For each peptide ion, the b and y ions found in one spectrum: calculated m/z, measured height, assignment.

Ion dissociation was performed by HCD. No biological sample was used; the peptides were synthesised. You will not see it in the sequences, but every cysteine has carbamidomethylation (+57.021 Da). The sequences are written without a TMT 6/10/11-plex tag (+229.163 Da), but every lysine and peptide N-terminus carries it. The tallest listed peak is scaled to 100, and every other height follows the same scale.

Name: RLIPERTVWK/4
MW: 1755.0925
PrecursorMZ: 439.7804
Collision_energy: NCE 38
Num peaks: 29
193.64 28 b1++
250.18 7 b2++
281.68 2 y2++
306.72 12 b3++
331.22 3 y3++
332.22 5 b6+++
355.25 3 b4++
365.90 5 b7+++
376.28 48 y1
382.23 4 y7+++
386.27 5 b1
398.92 3 b8+++
419.77 14 b5++
459.79 8 y5++
460.95 4 b9+++
497.82 2 b6++
499.36 3 b2
524.31 11 y6++
548.35 2 b7++
562.36 56 y2
572.84 100 y7++
597.88 2 b8++
612.44 3 b3
629.38 9 y8++
661.42 9 y3
685.92 8 y9++
690.92 4 b9++
762.47 6 y4
838.53 3 b5

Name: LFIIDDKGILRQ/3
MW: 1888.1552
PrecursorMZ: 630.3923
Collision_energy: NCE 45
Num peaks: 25
147.08 14 y1
303.18 11 y2
343.25 100 b1
416.26 9 y3
472.32 44 y6++
490.32 99 b2
529.35 5 y4
529.83 19 y7++
586.37 12 y5
603.41 60 b3
643.89 4 y9++
652.40 10 b7++
680.92 33 b8++
700.43 3 y10++
716.49 11 b4
737.46 7 b9++
773.96 5 y11++
794.00 5 b10++
831.52 22 b5
943.62 8 y6
946.54 18 b6
1058.65 6 y7
1173.68 4 y8
1286.76 6 y9
1399.85 2 y10

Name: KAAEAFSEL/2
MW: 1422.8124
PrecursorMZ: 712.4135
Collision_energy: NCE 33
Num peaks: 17
132.10 2 y1
261.14 2 y2
348.18 3 y3
429.78 35 b4++
465.29 56 b5++
495.24 2 y4
538.83 70 b6++
582.34 68 b7++
587.43 7 b1
646.87 100 b8++
658.47 3 b2
729.50 5 b3
858.54 7 b4
929.58 14 b5
1076.65 10 b6
1163.68 4 b7
1292.73 2 b8

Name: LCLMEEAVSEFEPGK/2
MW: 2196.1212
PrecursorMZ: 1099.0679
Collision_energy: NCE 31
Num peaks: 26
343.25 11 b1
376.28 8 y1
433.30 2 y2
503.28 13 b2
530.35 100 y3
616.37 15 b3
659.39 13 y4
747.41 17 b4
806.46 17 y5
876.45 19 b5
935.50 7 y6
1005.49 26 b6
1022.54 32 y7
1076.53 30 b7
1121.60 12 y8
1175.60 31 b8
1192.64 14 y9
1262.63 9 b9
1321.68 9 y10
1391.67 12 b10
1450.73 9 y11
1538.74 9 b11
1581.77 6 y12
1667.79 26 b12
1694.85 3 y13
1854.88 3 y14